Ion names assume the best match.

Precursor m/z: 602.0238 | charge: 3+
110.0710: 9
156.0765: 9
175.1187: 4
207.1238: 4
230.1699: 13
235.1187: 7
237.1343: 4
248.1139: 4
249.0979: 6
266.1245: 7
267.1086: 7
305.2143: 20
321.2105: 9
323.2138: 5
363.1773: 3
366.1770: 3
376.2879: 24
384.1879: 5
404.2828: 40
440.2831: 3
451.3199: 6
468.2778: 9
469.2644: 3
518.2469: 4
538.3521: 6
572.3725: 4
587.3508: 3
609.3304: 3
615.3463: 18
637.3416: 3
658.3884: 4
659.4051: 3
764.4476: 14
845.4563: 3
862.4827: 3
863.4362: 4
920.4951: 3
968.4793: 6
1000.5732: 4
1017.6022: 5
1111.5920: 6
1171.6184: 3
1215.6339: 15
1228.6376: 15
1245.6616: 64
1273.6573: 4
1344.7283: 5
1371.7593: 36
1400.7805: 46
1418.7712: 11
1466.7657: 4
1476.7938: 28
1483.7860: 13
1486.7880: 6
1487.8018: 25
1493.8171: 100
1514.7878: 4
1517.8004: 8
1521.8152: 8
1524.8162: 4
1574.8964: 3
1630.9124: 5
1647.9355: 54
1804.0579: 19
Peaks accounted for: 451.3199: y1 +K(tmtpro) | 538.3521: y2 +S | 764.4476: y4 +PE | 1017.6022: y6 +PR | 1400.7805: y10 | 404.2828: b1 +(tmtpro)-V | 572.3725: b3 +PA | 659.4051: b4 +S | 1000.5732: y6-NH3 | 376.2879: a1 | 1804.0579: prec | 305.2143: cleaved tag
Top hit: (tmtpro)-VPASQPRPESK(tmtpro)
Probability: 0.99
Modifications: a TMTpro tag on the N-terminus and a TMTpro tag on K11 | Precursor error: -0.2 ppm | Matched intensity: 24% | Bond coverage: 7 of 10 | Organism: Mus musculus | Observed mass: 1803.050 Da | Order not shown by the fragments: P2-A3, P6-R7, P8-E9

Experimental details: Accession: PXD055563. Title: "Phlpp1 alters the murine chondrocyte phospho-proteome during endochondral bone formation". The specimen is from Mus musculus. The sample: material: chondrocytes; extract: total protein (unenriched); fraction: 07. The digest was prepared with trypsin. The instrument in this experiment was Orbitrap Fusion Lumos.